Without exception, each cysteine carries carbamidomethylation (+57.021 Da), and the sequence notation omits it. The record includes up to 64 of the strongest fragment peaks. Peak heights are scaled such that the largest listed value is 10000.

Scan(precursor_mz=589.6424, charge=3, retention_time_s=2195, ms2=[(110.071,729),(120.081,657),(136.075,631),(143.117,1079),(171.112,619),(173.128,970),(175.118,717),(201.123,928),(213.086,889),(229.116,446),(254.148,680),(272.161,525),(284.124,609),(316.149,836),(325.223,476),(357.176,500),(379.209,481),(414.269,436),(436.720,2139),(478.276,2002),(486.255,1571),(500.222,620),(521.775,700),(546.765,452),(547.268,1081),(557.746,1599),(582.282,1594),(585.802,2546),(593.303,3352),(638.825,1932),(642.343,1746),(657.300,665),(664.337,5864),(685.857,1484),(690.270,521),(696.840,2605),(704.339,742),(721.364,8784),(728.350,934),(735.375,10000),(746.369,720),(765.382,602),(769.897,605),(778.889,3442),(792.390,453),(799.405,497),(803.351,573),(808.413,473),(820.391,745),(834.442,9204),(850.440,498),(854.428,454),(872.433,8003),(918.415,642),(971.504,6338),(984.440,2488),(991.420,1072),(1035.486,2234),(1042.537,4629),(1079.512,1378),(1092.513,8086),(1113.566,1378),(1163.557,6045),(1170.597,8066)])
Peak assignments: 175.12 -> y1 +R | 379.21 -> y3 +FG | 478.28 -> y4 +V | 593.30 -> y5 +D | 721.36 -> y6 +Q | 834.44 -> y7 +I | 971.50 -> y8 +H | 486.26 -> y8²⁺ | 1042.54 -> y9 +A | 521.78 -> y9²⁺ | 1113.57 -> y10 +A | 1170.60 -> y11 +G | 585.80 -> y11²⁺ | 642.34 -> y12²⁺ +L | 685.86 -> y13²⁺ +S | 778.89 -> y15²⁺ +DA | 704.34 -> y6-NH3 | 143.12 -> LG-CO internal | 171.11 -> LG internal | 173.13 -> SL-CO internal | 201.12 -> SL internal | 213.09 -> PD internal | 254.15 -> ASL-H2O internal | 272.16 -> ASL internal | 284.12 -> PDA internal | 357.18 -> IQD internal | 110.07 -> Imm-H | 120.08 -> Imm-F
Putative IDs:
1. LPDASLGAAHIQDVFGR | 99%
PTMs: none
Chemical formula: C78H123N23O24
Calculated mass: 1765.9111 Da
Bond coverage: 13 of 16
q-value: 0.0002
Protein match: Cytochrome c peroxidase, mitochondrial (PPAR00522_LOCUS15961, A0A7S0V7B4)
Location: 232-248
Precursor neutral mass: 1765.905 Da

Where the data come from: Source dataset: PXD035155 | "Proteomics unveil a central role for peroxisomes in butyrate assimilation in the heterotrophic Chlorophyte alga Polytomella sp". Sample source (organism): Polytomella sp. SAG 198.80. The protease here was trypsin. Tandem mass spectra were obtained on Q Exactive HF.